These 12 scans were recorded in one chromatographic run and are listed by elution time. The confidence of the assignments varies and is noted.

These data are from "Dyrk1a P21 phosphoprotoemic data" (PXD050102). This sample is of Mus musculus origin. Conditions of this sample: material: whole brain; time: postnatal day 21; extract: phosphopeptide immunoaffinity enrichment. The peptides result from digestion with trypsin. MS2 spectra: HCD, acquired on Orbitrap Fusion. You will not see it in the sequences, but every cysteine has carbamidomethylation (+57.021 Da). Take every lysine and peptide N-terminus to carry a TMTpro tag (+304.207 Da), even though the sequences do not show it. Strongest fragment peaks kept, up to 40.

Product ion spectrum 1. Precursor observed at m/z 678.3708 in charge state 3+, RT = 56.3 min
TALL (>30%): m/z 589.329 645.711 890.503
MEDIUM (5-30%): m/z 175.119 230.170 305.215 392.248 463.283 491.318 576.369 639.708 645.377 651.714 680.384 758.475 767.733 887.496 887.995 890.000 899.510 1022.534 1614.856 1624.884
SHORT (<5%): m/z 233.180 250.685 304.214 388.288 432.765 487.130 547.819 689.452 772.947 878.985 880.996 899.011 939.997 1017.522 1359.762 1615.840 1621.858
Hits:
1. SALLS[+79.9663]PSEQEKR: very strong
Protein's organism: Mus musculus
Precursor neutral mass: 2032.091 Da
Peak labels: 175.119 [y1], 304.214 [y2^2+], 432.765 [y4^2+], 589.329 [y7^2+], 392.248 [b1], 463.283 [b2], 576.369 [b3], 689.452 [b4], 1359.762 [y9-H3PO4], 680.384 [y9-H3PO4^2+], 758.475 [b5-H3PO4], 1022.534 [b7-H2O], 645.711 [precursor-H3PO4^3+], 305.215 [intact tag]

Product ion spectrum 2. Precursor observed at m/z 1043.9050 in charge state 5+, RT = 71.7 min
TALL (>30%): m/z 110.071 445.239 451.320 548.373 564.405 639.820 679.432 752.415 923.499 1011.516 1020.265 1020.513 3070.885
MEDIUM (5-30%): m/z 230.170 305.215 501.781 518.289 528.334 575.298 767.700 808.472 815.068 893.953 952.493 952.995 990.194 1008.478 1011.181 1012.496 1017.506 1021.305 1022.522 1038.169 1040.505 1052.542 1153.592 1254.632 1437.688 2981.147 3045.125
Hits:
1. SSSSVHLM[+15.9949]EPQTTVVHNATDGIKGSTES[+79.9663]CNTTTEDEDLK isolated at M+1: very weak
2. SSSSVHLM[+15.9949]EPQTTVVHNATDGIKGS[+79.9663]TESCNTTTEDEDLK isolated at M+1: very weak
3. SSSSVHLM[+15.9949]EPQTTVVHNAT[+79.9663]DGIKGSTESCNTTTEDEDLK isolated at M+1: very weak
4. SSSSVHLM[+15.9949]EPQT[+79.9663]TVVHNATDGIKGSTESCNTTTEDEDLK isolated at M+1: very weak
Precursor neutral mass: 5214.489 Da (M+1 peak)
Peak labels for the first candidate: 451.320 [y1], 564.405 [y2], 679.432 [y3], 808.472 [y4], 923.499 [y5], 1052.542 [y6], 1153.592 [y7], 1254.632 [y8], 752.415 [b5], 445.239 [b6^2+], 501.781 [b7^2+], 575.298 [b8^2+], 639.820 [b9^2+], 952.493 [b15^2+], 893.953 [b14-H2O^2+], 110.071 [imm. H], 305.215 [intact tag], 952.995 [b15^2+ isotope]

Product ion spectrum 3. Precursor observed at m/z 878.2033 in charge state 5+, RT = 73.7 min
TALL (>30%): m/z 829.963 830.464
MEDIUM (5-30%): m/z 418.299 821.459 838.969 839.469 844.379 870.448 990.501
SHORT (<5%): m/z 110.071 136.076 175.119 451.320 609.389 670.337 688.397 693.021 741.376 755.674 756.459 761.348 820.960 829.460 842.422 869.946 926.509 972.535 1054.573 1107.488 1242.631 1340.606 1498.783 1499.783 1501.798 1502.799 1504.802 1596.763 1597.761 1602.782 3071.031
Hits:
1. SDYATYSNSNHAAPSSNAS[+79.9663]PPEGFASHSLQTSDVVIHR isolated at M+1: very weak
2. SDYATY[+79.9663]SNSNHAAPSSNASPPEGFASHSLQTSDVVIHR isolated at M+1: very weak
3. SDYATYSNSNHAAPSS[+79.9663]NASPPEGFASHSLQTSDVVIHR isolated at M+1: very weak
4. SDYATYSNSNHAAPS[+79.9663]SNASPPEGFASHSLQTSDVVIHR isolated at M+1: very weak
Precursor neutral mass: 4385.980 Da (M+1 peak)
Peak labels for the first candidate: 175.119 [y1], 926.509 [y8], 1054.573 [y9], 990.501 [y18^2+], 693.021 [y19^3+], 670.337 [b3], 741.376 [b4], 842.422 [b5], 110.071 [imm. H], 136.076 [imm. Y]

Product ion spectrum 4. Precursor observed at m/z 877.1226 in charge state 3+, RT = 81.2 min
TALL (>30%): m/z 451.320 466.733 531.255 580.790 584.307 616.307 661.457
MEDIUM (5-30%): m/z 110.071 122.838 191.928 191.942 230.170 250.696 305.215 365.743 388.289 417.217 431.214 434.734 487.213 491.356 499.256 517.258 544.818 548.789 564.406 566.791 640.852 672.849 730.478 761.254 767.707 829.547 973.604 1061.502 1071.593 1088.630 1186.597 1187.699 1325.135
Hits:
1. QM[+15.9949]SGHAEVALVN[+0.9840]GS[+79.9663]VSPLK: strong
Protein's organism: Mus musculus
Precursor neutral mass: 2628.346 Da
Peak labels: 451.320 [y1], 564.406 [y2], 661.457 [y3], 1186.597 [y8], 431.214 [b5^2+], 466.733 [b6^2+], 1061.502 [b7], 531.255 [b7^2+], 580.790 [b8^2+], 616.307 [b9^2+], 672.849 [b10^2+], 730.478 [y4-H2O], 365.743 [y4-H2O^2+], 829.547 [y5-H2O], 973.604 [y7-H3PO4], 1088.630 [y8-H3PO4], 544.818 [y8-H3PO4^2+], 1187.699 [y9-H3PO4], 110.071 [imm. H], 305.215 [intact tag]

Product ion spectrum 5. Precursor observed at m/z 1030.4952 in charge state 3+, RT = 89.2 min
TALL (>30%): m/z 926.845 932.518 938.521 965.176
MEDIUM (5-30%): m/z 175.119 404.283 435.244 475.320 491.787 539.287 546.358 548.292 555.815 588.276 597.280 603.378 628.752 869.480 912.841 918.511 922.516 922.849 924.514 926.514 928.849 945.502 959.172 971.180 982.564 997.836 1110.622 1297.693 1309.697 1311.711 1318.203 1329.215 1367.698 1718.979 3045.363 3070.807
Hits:
1. VAAGHELQPLAIVDQRPSS[+79.9663]RAS[+79.9663]S[+79.9663]R: very weak
2. VAAGHELQPLAIVDQRPS[+79.9663]S[+79.9663]RASS[+79.9663]R: very weak
3. VAAGHELQPLAIVDQRPS[+79.9663]SRAS[+79.9663]S[+79.9663]R: very weak
4. VAAGHELQPLAIVDQRPS[+79.9663]S[+79.9663]RAS[+79.9663]SR: very weak
Protein's organism: Mus musculus
Precursor neutral mass: 3088.464 Da
Peak labels for the first candidate: 175.119 [y1], 404.283 [b1], 475.320 [b2], 546.358 [b3], 603.378 [b4], 869.480 [b6], 435.244 [b6^2+], 982.564 [b7], 491.787 [b7^2+], 1110.622 [b8], 555.815 [b8^2+], 1718.979 [b14], 997.836 [precursor-H3PO4^3+]

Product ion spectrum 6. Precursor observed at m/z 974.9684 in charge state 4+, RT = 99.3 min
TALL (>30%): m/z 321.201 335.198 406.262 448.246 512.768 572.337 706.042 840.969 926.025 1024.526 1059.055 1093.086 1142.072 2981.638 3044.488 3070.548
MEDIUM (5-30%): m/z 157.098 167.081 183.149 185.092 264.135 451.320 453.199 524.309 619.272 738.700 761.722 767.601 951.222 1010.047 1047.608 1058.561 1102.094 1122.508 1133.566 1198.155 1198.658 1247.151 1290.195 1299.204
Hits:
1. TPS[+79.9663]PPEEPSPLPS[+79.9663]PTAS[+79.9663]PNHTLAPASPAPVRPR: moderate
2. TPS[+79.9663]PPEEPS[+79.9663]PLPSPTAS[+79.9663]PNHTLAPASPAPVRPR: very weak
3. TPS[+79.9663]PPEEPSPLPS[+79.9663]PT[+79.9663]ASPNHTLAPASPAPVRPR: very weak
Precursor neutral mass: 3895.844 Da
Peak labels for the first candidate: 1047.608 [y10], 524.309 [y10^2+], 840.969 [y16^2+], 406.262 [b1], 1122.508 [b7], 1010.047 [y20-H3PO4^2+], 1142.072 [y22-H3PO4^2+], 1247.151 [y24-H3PO4^2+], 572.337 [b3-H3PO4], 1024.526 [b7-H3PO4], 453.199 [int(PPEE)]

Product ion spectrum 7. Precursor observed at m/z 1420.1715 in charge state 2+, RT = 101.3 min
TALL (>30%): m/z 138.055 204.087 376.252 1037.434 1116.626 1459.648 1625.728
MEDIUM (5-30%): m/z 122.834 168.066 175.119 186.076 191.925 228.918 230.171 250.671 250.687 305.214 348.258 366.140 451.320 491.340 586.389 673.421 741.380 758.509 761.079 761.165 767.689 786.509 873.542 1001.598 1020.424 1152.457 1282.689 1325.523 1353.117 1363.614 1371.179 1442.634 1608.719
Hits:
1. APISLSQDPS[+79.9663]PPLN[+0.9840]GSTTSCGPDR: strong
Protein's organism: Mus musculus
Precursor neutral mass: 2838.328 Da
Peak labels: 175.119 [y1], 1037.434 [y10], 1152.457 [y11], 1459.648 [y14], 376.252 [b1], 586.389 [b3], 673.421 [b4], 786.509 [b5], 873.542 [b6], 1001.598 [b7], 1116.626 [b8], 1442.634 [y14-NH3], 1625.728 [y16-H3PO4], 1282.689 [b10-H3PO4], 348.258 [a1], 758.509 [a5], 1371.179 [precursor-H3PO4^2+], 305.214 [intact tag]

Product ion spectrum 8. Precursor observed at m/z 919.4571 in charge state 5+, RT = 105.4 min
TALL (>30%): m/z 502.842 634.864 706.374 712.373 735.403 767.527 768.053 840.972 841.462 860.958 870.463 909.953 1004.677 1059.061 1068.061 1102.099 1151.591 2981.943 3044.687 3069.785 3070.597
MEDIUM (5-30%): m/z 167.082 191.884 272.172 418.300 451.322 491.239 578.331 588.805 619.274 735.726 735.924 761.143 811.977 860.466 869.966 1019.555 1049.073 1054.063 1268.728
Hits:
1. IAKT[+79.9663]PS[+79.9663]PPEEPS[+79.9663]PLPSPTAS[+79.9663]PNHTLAPASPAPVRPR: very weak
2. IAKT[+79.9663]PS[+79.9663]PPEEPS[+79.9663]PLPS[+79.9663]PTASPNHTLAPASPAPVRPR: very weak
3. IAKT[+79.9663]PS[+79.9663]PPEEPSPLPS[+79.9663]PTAS[+79.9663]PNHTLAPASPAPVRPR: very weak
Precursor neutral mass: 4592.249 Da
Peak labels for the first candidate: 272.172 [y2], 840.972 [y16^2+], 418.300 [b1], 909.953 [b10^2+], 1102.099 [y22-H3PO4^2+], 1004.677 [b4-H3PO4], 502.842 [b4-H3PO4^2+], 1268.728 [b6-H3PO4], 634.864 [b6-H3PO4^2+], 860.958 [b10-H3PO4^2+]

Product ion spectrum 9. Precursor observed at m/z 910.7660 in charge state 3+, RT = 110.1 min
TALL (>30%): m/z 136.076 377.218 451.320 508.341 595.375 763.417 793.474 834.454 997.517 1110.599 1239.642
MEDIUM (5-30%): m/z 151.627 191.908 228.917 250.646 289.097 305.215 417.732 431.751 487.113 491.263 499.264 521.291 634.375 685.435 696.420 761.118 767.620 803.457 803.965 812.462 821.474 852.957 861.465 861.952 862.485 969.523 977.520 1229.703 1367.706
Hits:
1. SELQ[+0.9840]AY[+79.9663]IEQCQDSPTSGK: strong
Protein's organism: Mus musculus
Precursor neutral mass: 2729.276 Da
Peak labels: 451.320 [y1], 508.341 [y2], 595.375 [y3], 696.420 [y4], 793.474 [y5], 521.291 [b2], 634.375 [b3], 763.417 [b4], 834.454 [b5], 431.751 [y6-H2O^2+], 977.520 [y7-H2O], 289.097 [int(QC)], 136.076 [imm. Y], 305.215 [intact tag]

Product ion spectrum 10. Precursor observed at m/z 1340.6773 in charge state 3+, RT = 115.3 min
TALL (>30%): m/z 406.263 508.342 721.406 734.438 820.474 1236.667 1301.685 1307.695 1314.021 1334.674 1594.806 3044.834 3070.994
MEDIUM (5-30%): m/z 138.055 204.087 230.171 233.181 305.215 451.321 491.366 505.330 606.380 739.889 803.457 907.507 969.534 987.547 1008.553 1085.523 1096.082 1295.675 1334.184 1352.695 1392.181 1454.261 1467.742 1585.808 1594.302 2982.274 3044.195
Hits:
1. TVTDVSTIDGNAAELVSGRPLSDTTEPSS[+79.9663]PEGK isolated at M+1: strong
Protein's organism: Mus musculus
Precursor neutral mass: 4019.010 Da (M+1 peak)
Peak labels: 451.321 [y1], 508.342 [y2], 734.438 [y4], 1085.523 [y7], 1392.181 [y24^2+], 406.263 [b1], 505.330 [b2], 606.380 [b3], 721.406 [b4], 820.474 [b5], 907.507 [b6], 1008.553 [b7], 1236.667 [b9], 1096.082 [b19^2+], 1352.695 [b24^2+], 1467.742 [b26^2+], 803.457 [y5-H3PO4], 987.547 [y7-H3PO4], 1594.302 [b29-H3PO4^2+], 1334.674 [precursor-NH3^3+], 305.215 [intact tag], 1594.806 [b29-H3PO4^2+ isotope]

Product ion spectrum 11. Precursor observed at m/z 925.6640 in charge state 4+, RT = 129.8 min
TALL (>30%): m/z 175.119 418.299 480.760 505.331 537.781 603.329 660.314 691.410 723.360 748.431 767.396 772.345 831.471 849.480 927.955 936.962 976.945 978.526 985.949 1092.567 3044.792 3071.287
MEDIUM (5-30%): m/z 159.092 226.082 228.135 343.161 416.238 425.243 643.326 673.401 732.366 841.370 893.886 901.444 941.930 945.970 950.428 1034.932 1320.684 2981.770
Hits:
1. LSWGTENLDNVALSSS[+79.9663]PIHSGRS[+79.9663]S[+79.9663]PCLDR: very weak
2. LSWGTENLDNVALSSS[+79.9663]PIHS[+79.9663]GRSS[+79.9663]PCLDR: very weak
3. LSWGTENLDNVALSS[+79.9663]S[+79.9663]PIHSGRSS[+79.9663]PCLDR: very weak
4. LSWGTENLDNVALS[+79.9663]SS[+79.9663]PIHSGRSS[+79.9663]PCLDR: very weak
Precursor neutral mass: 3698.627 Da
Peak labels for the first candidate: 175.119 [y1], 660.314 [y5], 418.299 [b1], 505.331 [b2], 691.410 [b3], 748.431 [b4], 849.480 [b5], 978.526 [b6], 1092.567 [b7], 1320.684 [b9], 772.345 [y13-H3PO4^2+], 1034.932 [y18-H3PO4^2+], 673.401 [b3-H2O], 831.471 [b5-H2O], 228.135 [int(NL)], 343.161 [int(NLD)], 159.092 [imm. W]

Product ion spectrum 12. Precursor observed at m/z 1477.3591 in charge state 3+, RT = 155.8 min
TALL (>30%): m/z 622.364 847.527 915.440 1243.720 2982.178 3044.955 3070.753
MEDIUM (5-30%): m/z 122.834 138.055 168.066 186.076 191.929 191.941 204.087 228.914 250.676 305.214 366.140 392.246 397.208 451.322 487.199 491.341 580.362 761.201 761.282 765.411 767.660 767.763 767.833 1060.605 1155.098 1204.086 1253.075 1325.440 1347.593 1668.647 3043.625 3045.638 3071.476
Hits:
1. GHDLS[+79.9663]PLASDILTNTS[+79.9663]GSM[+15.9949]DEGDDYLPPTTPAVEK isolated at M+2: very weak
2. GHDLS[+79.9663]PLASDILTNTSGS[+79.9663]M[+15.9949]DEGDDYLPPTTPAVEK isolated at M+2: very weak
3. GHDLS[+79.9663]PLAS[+79.9663]DILTNTSGSM[+15.9949]DEGDDYLPPTTPAVEK isolated at M+2: very weak
4. GHDLS[+79.9663]PLASDILTNT[+79.9663]SGSM[+15.9949]DEGDDYLPPTTPAVEK isolated at M+2: very weak
Precursor neutral mass: 4429.055 Da (M+2 peak)
Peak labels for the first candidate: 451.322 [y1], 580.362 [y2], 847.527 [y5], 1243.720 [y9], 622.364 [y9^2+], 305.214 [intact tag]